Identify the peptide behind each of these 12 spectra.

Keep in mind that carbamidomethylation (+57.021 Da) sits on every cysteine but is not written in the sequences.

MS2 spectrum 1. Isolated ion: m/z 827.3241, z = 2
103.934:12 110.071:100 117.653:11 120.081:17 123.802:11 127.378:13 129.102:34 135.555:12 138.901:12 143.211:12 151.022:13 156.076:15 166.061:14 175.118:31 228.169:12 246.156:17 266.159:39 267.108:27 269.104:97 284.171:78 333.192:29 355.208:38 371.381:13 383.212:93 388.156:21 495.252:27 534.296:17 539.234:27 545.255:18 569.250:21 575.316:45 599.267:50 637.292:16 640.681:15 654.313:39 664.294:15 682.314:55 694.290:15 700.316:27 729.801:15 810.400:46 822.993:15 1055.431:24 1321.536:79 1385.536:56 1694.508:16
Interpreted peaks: 175.118 -> y1, 246.156 -> y2, 383.212 -> y3, 1385.536 -> y11, 269.104 -> b2, 1055.431 -> y9-CH4SO, 1321.536 -> y11-CH4SO, 388.156 -> b3-H2O, 110.071 -> Imm-H
Likeliest peptide: MHHEM[Oxidation]EEESDHAR, probability 90%
PTMs: oxidation on M5
Chemical formula: C64H96N22O26S2
Mass error: +1.7 ppm
Matched intensity: 37%

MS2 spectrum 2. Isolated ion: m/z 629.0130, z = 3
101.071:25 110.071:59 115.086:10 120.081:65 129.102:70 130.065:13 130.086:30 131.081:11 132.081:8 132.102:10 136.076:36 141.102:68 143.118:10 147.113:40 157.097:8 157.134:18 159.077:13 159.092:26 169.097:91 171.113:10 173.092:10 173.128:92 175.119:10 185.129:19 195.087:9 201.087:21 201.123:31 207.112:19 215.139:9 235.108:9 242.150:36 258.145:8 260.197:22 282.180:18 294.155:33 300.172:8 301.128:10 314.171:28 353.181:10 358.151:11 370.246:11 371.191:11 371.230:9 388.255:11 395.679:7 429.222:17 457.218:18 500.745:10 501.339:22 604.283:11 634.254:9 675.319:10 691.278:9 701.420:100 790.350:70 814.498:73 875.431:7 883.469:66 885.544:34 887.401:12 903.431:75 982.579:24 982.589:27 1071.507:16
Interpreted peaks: 147.113 -> y1, 260.197 -> y2, 388.255 -> y3, 501.339 -> y4, 701.420 -> y6, 814.498 -> y7, 885.544 -> y8, 982.589 -> y9, 157.097 -> b2, 294.155 -> b3, 457.218 -> b4, 604.283 -> b5, 675.319 -> b6, 790.350 -> b7, 395.679 -> b7(2+), 903.431 -> b8, 500.745 -> b9(2+), 1071.507 -> b10, 130.086 -> y1-NH3, 370.246 -> y3-H2O, 371.230 -> y3-NH3, 129.102 -> a2, 429.222 -> a4, 141.102 -> internal PA-CO, 157.134 -> internal AI-CO, 169.097 -> internal PA, 173.092 -> internal AE-CO, 185.129 -> internal AI, 195.087 -> internal GH, 201.087 -> internal AE, 242.150 -> internal LQ, 282.180 -> internal LPA, 301.128 -> internal HY, 314.171 -> internal IAE, 353.181 -> internal ELQ-H2O, 358.151 -> internal GHY, 371.191 -> internal ELQ, 101.071 -> Imm-Q, 110.071 -> Imm-H, 120.081 -> Imm-F, 136.076 -> Imm-Y
Likeliest peptide: VGHYFADLPAIAELQLK, probability 99%
PTMs: none
Chemical formula: C89H137N21O24
Mass error: +1.4 ppm
Matched intensity: 75%

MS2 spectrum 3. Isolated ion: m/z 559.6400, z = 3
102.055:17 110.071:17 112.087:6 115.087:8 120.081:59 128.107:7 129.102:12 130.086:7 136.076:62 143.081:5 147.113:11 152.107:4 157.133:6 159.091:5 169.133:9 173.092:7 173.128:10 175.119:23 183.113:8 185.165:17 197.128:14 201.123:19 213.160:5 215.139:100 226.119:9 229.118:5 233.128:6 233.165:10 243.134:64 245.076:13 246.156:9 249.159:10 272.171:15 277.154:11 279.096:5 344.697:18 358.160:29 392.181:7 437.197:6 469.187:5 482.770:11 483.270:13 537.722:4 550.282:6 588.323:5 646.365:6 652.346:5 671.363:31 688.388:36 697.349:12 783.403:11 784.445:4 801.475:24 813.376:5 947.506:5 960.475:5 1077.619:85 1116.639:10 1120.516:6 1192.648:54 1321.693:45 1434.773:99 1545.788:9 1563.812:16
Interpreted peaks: 175.119 -> y1, 272.171 -> y2, 688.388 -> y5, 344.697 -> y5(2+), 801.475 -> y6, 482.770 -> y7(2+), 1077.619 -> y8, 1192.648 -> y9, 1321.693 -> y10, 1434.773 -> y11, 1563.812 -> y12, 243.134 -> b2, 671.363 -> y5-NH3, 784.445 -> y6-NH3, 947.506 -> y7-NH3, 652.346 -> y10-H2O(2+), 215.139 -> a2, 201.123 -> internal DI-CO, 229.118 -> internal DI, 245.076 -> internal ED, 249.159 -> internal IY-CO, 277.154 -> internal IY, 358.160 -> internal LED, 392.181 -> internal DIY, 102.055 -> Imm-E, 112.087 -> Imm-R-NH3, 136.076 -> Imm-Y, 483.270 -> y7(2+)+i
Likeliest peptide: LELEDIYLPYRPR, probability 99%
PTMs: none
Chemical formula: C78H121N19O22
Mass error: +2.9 ppm
Matched intensity: 71%

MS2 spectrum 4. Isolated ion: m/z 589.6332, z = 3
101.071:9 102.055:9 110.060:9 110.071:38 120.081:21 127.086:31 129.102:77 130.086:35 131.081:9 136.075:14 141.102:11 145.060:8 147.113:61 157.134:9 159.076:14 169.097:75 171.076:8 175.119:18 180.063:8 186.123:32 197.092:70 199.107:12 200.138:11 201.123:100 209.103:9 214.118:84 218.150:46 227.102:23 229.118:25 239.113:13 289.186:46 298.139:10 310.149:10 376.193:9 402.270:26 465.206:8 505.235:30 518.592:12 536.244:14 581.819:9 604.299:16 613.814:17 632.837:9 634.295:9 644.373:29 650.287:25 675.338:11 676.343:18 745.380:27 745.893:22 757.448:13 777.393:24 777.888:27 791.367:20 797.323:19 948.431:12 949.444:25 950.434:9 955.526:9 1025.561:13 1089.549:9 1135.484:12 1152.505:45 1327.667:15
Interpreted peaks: 147.113 -> y1, 218.150 -> y2, 289.186 -> y3, 402.270 -> y4, 644.373 -> y6, 757.448 -> y7, 613.814 -> y11(2+), 1327.667 -> y12, 777.393 -> y14(2+), 518.592 -> y14(3+), 214.118 -> b2, 129.102 -> y1-H2O, 130.086 -> y1-NH3, 200.138 -> y2-H2O, 201.123 -> y2-NH3, 581.819 -> y11-CH4SO(2+), 197.092 -> b2-NH3, 186.123 -> a2, 199.107 -> internal PE-CO, 209.103 -> internal HA, 227.102 -> internal PE, 239.113 -> internal TH, 310.149 -> internal THA, 465.206 -> internal PETH, 536.244 -> internal PETHA, 650.287 -> internal PETHAN, 101.071 -> Imm-Q, 102.055 -> Imm-E, 110.071 -> Imm-H, 777.888 -> y14(2+)+i
Likeliest peptide: VNPETHANM[Oxidation]LNQLAAK, probability 99%
PTMs: oxidation on M9
Chemical formula: C74H123N23O25S
Mass error: -0.2 ppm
Matched intensity: 60%

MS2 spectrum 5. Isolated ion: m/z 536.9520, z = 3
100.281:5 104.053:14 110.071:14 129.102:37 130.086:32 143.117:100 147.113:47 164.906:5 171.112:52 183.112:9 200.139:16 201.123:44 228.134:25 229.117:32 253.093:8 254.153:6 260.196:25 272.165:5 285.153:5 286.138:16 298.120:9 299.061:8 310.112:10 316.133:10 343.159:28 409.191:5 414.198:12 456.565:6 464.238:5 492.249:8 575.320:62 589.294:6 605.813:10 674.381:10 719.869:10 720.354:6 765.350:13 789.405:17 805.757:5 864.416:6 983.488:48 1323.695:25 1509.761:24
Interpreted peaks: 147.113 -> y1, 260.196 -> y2, 575.320 -> y5, 674.381 -> y6, 789.405 -> y7, 983.488 -> y9, 492.249 -> y9(2+), 605.813 -> y11(2+), 1323.695 -> y12, 719.869 -> y13(2+), 1509.761 -> y14, 171.112 -> b2, 286.138 -> b3, 129.102 -> y1-H2O, 130.086 -> y1-NH3, 143.117 -> a2, 200.139 -> internal IN-CO, 201.123 -> internal DI-CO, 228.134 -> internal IN, 229.117 -> internal DI, 253.093 -> internal HD, 285.153 -> internal NIG, 298.120 -> internal PSM-H2O, 310.112 -> internal GHD, 316.133 -> internal PSM, 343.159 -> internal DIN, 414.198 -> internal ADIN, 104.053 -> Imm-M, 110.071 -> Imm-H
Likeliest peptide: VADINIGHDVPSMLK, probability 99%
PTMs: none
Chemical formula: C70H117N19O22S
Mass error: +0.0 ppm
Matched intensity: 89%

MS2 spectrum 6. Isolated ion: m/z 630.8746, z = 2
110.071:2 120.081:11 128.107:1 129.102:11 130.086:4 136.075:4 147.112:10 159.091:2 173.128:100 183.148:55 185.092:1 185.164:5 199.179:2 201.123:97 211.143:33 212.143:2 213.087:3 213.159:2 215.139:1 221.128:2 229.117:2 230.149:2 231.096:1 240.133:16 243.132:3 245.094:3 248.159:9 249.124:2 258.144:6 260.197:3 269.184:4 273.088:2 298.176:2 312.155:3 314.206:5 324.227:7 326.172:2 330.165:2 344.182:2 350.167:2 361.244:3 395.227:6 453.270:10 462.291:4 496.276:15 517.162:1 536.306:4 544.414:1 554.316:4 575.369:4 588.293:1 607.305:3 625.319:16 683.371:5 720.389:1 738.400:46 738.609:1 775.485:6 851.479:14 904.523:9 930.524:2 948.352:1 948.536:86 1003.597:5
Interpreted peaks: 147.112 -> y1, 260.197 -> y2, 361.244 -> y3, 462.291 -> y4, 575.369 -> y5, 775.485 -> y7, 904.523 -> y8, 1003.597 -> y9, 258.144 -> b3, 129.102 -> y1-H2O, 130.086 -> y1-NH3, 240.133 -> b3-H2O, 230.149 -> a3
Likeliest peptide: GSIVETVLTTLK, probability 90%
PTMs: none
Chemical formula: C56H101N13O19
Mass error: +0.8 ppm
Matched intensity: 12%

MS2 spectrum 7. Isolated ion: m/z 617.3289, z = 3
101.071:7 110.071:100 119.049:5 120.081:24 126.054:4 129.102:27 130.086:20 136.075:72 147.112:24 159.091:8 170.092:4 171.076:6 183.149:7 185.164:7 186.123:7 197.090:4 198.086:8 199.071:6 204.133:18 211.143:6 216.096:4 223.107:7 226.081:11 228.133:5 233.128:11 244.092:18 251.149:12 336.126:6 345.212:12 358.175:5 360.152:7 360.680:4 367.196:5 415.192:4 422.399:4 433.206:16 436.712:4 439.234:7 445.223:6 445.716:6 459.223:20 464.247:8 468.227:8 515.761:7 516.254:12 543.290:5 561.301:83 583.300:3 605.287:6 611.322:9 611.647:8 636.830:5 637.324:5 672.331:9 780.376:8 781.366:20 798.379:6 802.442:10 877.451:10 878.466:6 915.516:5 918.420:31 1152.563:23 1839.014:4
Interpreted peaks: 147.112 -> y1, 204.133 -> y2, 367.196 -> y3, 464.247 -> y4, 561.301 -> y5, 802.442 -> y7, 915.516 -> y8, 216.096 -> b2, 798.379 -> b7, 468.227 -> b8(2+), 129.102 -> y1-H2O, 130.086 -> y1-NH3, 186.123 -> y2-H2O, 672.331 -> y6-NH3, 198.086 -> b2-H2O, 199.071 -> b2-NH3, 336.126 -> b3-NH3, 780.376 -> b7-H2O, 781.366 -> b7-NH3, 918.420 -> b8-NH3, 459.223 -> b8-H2O(2+), 515.761 -> b9-H2O(2+), 516.254 -> b9-NH3(2+), 636.830 -> b11-NH3(2+), 101.071 -> a1, 611.322 -> precursor-H2O(3+), 611.647 -> precursor-NH3(3+), 228.133 -> internal LN, 251.149 -> internal HL, 358.175 -> internal PPY, 415.192 -> internal PPYG, 110.071 -> Imm-H, 120.081 -> Imm-F, 136.075 -> Imm-Y
Likeliest peptide: QSHLNFAHLLQPPYGK, probability 99%
PTMs: none
Chemical formula: C86H128N24O22
Mass error: +0.7 ppm
Matched intensity: 72%

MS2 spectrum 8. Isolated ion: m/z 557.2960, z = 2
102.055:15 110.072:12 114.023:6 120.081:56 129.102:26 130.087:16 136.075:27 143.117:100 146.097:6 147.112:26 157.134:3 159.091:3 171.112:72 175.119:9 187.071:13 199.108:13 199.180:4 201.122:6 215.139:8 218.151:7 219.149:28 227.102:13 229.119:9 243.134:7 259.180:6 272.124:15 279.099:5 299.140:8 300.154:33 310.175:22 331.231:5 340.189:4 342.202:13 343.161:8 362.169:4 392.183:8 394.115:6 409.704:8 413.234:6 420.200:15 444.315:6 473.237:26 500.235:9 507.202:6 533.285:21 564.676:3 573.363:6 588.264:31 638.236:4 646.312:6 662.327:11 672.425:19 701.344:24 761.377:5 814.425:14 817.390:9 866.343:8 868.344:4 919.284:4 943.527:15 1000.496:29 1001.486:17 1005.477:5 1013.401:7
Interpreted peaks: 147.112 -> y1, 310.175 -> y2, 473.237 -> y3, 588.264 -> y4, 701.344 -> y5, 814.425 -> y6, 1000.496 -> y8, 171.112 -> b2, 300.154 -> b3, 413.234 -> b4, 129.102 -> y1-H2O, 130.087 -> y1-NH3, 143.117 -> a2, 187.071 -> internal GE, 201.122 -> internal LD-CO, 215.139 -> internal EL-CO, 229.119 -> internal LD, 243.134 -> internal EL, 279.099 -> internal DY, 342.202 -> internal LLD, 102.055 -> Imm-E, 136.075 -> Imm-Y
Likeliest peptide: IGELLDYYK, probability 99%
PTMs: none
Chemical formula: C53H80N10O16
Mass error: +1.9 ppm
Matched intensity: 56%

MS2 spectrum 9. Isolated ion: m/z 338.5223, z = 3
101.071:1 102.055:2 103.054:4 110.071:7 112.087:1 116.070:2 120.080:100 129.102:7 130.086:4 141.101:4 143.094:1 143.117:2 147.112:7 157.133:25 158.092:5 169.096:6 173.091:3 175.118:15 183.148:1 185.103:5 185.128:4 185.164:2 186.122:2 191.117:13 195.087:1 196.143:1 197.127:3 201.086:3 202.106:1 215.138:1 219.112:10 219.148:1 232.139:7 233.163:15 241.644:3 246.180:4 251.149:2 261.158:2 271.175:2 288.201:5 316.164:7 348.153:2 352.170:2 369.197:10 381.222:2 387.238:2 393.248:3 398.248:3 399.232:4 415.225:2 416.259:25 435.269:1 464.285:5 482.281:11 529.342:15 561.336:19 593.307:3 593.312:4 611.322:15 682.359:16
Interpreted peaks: 175.118 -> y1, 232.139 -> y2, 369.197 -> y3, 185.103 -> y3(2+), 482.281 -> y4, 241.644 -> y4(2+), 611.322 -> y5, 682.359 -> y6, 185.128 -> b2, 158.092 -> y1-NH3, 352.170 -> y3-NH3, 593.312 -> y5-H2O, 157.133 -> a2, 173.091 -> internal AE-CO, 191.117 -> internal FA-CO, 195.087 -> internal HG, 201.086 -> internal AE, 219.112 -> internal FA, 233.163 -> internal LF-CO, 251.149 -> internal LH, 261.158 -> internal LF, 348.153 -> internal FAE, 102.055 -> Imm-E, 110.071 -> Imm-H, 112.087 -> Imm-R-NH3, 120.080 -> Imm-F
Likeliest peptide: ALFAELHGR, probability 99%
PTMs: none
Chemical formula: C46H72N14O12
Mass error: -0.3 ppm
Matched intensity: 65%

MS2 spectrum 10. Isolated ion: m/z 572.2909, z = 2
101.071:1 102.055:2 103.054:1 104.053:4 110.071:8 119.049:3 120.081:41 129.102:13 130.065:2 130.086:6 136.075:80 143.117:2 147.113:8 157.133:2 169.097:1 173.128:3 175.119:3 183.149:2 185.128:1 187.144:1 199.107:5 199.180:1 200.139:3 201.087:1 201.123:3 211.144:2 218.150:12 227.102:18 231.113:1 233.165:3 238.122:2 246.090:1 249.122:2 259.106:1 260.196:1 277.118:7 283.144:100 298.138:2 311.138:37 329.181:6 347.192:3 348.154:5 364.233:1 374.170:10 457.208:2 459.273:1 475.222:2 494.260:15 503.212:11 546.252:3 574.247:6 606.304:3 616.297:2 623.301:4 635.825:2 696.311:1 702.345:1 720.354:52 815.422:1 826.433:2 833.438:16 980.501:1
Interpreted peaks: 147.113 -> y1, 218.150 -> y2, 347.192 -> y3, 494.260 -> y4, 623.301 -> y5, 720.354 -> y6, 833.438 -> y7, 980.501 -> y8, 311.138 -> b2, 129.102 -> y1-H2O, 130.086 -> y1-NH3, 200.139 -> y2-H2O, 201.123 -> y2-NH3, 329.181 -> y3-H2O, 702.345 -> y6-H2O, 815.422 -> y7-H2O, 283.144 -> a2, 183.149 -> internal LP-CO, 199.107 -> internal PE-CO, 201.087 -> internal EA, 211.144 -> internal LP, 227.102 -> internal PE, 249.122 -> internal EF-CO, 259.106 -> internal EF-H2O, 277.118 -> internal EF, 348.154 -> internal FEA, 374.170 -> internal PEF, 503.212 -> internal PEFE, 574.247 -> internal PEFEA, 102.055 -> Imm-E, 120.081 -> Imm-F, 136.075 -> Imm-Y
Likeliest peptide: YFLPEFEAK, probability 99%
PTMs: none
Chemical formula: C57H78N10O15
Mass error: +2.1 ppm
Matched intensity: 88%

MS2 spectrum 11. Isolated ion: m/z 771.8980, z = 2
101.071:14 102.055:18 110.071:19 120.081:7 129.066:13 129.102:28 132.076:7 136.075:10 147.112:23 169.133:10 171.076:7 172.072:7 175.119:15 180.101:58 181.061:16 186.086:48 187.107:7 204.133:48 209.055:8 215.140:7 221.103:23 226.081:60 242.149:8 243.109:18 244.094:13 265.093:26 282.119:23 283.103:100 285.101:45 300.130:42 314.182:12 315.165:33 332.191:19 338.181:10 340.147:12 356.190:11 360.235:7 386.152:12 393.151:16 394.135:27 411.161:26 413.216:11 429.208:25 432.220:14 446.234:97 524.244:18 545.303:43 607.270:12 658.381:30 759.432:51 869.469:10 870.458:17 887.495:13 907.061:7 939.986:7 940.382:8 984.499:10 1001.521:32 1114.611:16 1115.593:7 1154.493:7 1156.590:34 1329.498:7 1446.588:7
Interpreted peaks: 147.112 -> y1, 204.133 -> y2, 332.191 -> y3, 446.234 -> y4, 545.303 -> y5, 658.381 -> y6, 759.432 -> y7, 887.495 -> y8, 1001.521 -> y9, 1114.611 -> y10, 244.094 -> b2, 129.102 -> y1-H2O, 187.107 -> y2-NH3, 314.182 -> y3-H2O, 315.165 -> y3-NH3, 429.208 -> y4-NH3, 869.469 -> y8-H2O, 870.458 -> y8-NH3, 984.499 -> y9-NH3, 226.081 -> b2-H2O, 283.103 -> b3-H2O, 411.161 -> b4-H2O, 524.244 -> b5-H2O, 102.055 -> a1, 172.072 -> internal NG, 186.086 -> internal GQ, 215.140 -> internal TL, 242.149 -> internal QL, 243.109 -> internal NQ, 300.130 -> internal NGQ, 356.190 -> internal QLN, 413.216 -> internal NGQL, 101.071 -> Imm-Q
Likeliest peptide: ENGQLNQTLVNQGK, probability 99%
PTMs: none
Chemical formula: C63H107N21O24
Mass error: +1.1 ppm
Matched intensity: 65%

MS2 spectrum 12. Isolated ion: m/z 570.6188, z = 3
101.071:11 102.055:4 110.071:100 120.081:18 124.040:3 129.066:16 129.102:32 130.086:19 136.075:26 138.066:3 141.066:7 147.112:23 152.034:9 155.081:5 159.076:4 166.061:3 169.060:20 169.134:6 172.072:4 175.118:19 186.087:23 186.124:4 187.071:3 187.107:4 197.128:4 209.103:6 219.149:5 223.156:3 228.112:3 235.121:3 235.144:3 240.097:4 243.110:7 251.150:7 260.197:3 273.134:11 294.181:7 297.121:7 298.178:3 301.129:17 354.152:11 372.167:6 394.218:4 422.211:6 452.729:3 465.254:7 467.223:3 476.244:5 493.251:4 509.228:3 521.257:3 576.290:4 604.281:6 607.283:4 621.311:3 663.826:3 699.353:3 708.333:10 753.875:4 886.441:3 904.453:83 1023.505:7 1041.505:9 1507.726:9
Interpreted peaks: 175.118 -> y1, 476.244 -> y4, 607.283 -> y5, 708.333 -> y6, 904.453 -> y8, 452.729 -> y8(2+), 1041.505 -> y9, 521.257 -> y9(2+), 186.087 -> b2, 886.441 -> y8-H2O, 1023.505 -> y9-H2O, 1507.726 -> y14-NH3, 753.875 -> y14-H2O(2+), 169.060 -> b2-NH3, 297.121 -> b3-NH3, 129.066 -> internal AG, 169.134 -> internal PV-CO, 172.072 -> internal GN, 197.128 -> internal PV, 223.156 -> internal LH-CO, 243.110 -> internal AGN, 251.150 -> internal LH, 422.211 -> internal GNLH, 101.071 -> Imm-Q, 102.055 -> Imm-E, 110.071 -> Imm-H
Likeliest peptide: GQQAGNLHPVTMTAER, probability 90%
PTMs: none
Chemical formula: C70H116N24O24S
Mass error: +1.8 ppm
Matched intensity: 57%

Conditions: The proteins were cleaved with trypsin. The experiment used Q Exactive as its mass spectrometer. The peak lists were processed by MaxQuant, which moves fragments of known charge to their 1+ m/z.